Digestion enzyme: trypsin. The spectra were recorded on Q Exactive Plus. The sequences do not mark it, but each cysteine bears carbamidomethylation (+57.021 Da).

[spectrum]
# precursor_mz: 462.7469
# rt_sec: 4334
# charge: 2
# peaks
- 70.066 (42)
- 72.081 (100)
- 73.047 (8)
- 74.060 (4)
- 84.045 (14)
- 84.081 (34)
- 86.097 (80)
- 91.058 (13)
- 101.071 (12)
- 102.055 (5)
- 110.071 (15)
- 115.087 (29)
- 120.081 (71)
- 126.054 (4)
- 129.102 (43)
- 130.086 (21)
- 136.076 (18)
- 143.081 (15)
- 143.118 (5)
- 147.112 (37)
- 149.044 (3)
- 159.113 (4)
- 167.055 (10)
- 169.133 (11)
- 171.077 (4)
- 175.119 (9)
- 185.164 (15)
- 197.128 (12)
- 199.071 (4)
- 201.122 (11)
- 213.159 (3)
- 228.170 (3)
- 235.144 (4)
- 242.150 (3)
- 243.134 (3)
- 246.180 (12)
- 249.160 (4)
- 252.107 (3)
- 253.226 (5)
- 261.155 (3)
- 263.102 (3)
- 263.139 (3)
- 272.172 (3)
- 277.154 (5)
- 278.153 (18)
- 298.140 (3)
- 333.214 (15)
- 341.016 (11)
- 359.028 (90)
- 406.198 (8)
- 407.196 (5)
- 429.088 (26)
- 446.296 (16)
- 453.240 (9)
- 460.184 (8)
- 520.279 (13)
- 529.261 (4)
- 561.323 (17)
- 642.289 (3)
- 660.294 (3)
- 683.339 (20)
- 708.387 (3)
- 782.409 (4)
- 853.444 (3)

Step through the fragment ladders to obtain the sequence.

Neutral precursor mass: 923.479 Da, from m/z 462.7469 at charge 2+.

y ions, from the C-terminus, starting at water plus a proton (19.018):
y1 147.112: +128.094 = K
y2 278.153: +131.041 = M
y3 407.196: +129.043 = E
y4 520.279: +113.083 = L/I
y5 683.339: +163.060 = Y
y6 782.409: +99.070 = V
y7 853.444: +71.035 = A
Interval from the last y ion to the full peptide (MH+): 71.04 = A

b ladder from the N-terminus, baseline proton = 1.007:
b2 143.081: +142.074 = a mass that would fit A + A
b3 242.150: +99.069 = V

Peptide matched to the spectrum: AAVYLEMK, computed mass 923.479 Da. Telling L from I takes more than these masses.

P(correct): 99%
Explained peaks:
147.112  y1
278.153  y2
407.196  y3
520.279  y4
683.339  y5
782.409  y6
853.444  y7
143.081  b2
242.150  b3
129.102  y1-H2O
130.086  y1-NH3
115.087  a2
406.198  YLE internal
72.081  immonium V
84.045  immonium E-H2O
84.081  immonium K-NH3
86.097  immonium L/I
102.055  immonium E
136.076  immonium Y